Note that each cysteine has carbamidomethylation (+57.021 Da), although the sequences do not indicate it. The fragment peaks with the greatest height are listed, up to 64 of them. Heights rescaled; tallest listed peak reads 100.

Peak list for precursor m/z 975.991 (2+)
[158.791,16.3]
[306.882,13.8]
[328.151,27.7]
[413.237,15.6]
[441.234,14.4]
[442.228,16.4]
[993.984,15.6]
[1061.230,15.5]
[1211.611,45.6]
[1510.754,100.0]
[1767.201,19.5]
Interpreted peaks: y12 = 1211.61; y15 +PAM = 1510.75; b3 +TPE = 328.15; b4 +I = 441.23; a4 = 413.24
Peptide: TPEIPAMPTPLACSPAAAR (confidence 0.60)
Precursor neutral mass: 1949.967 Da

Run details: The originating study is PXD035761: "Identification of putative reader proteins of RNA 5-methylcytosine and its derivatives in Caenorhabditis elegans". The material is from Caenorhabditis elegans. Sample conditions: material: whole worm lysate, RNA bait pulldown; time: gravid adult; medium: NGM plates with E. coli HB101. Peptides were generated by digestion with trypsin. Spectra from Q Exactive. Fragments with a clear isotope pattern were recalculated as singly charged ions.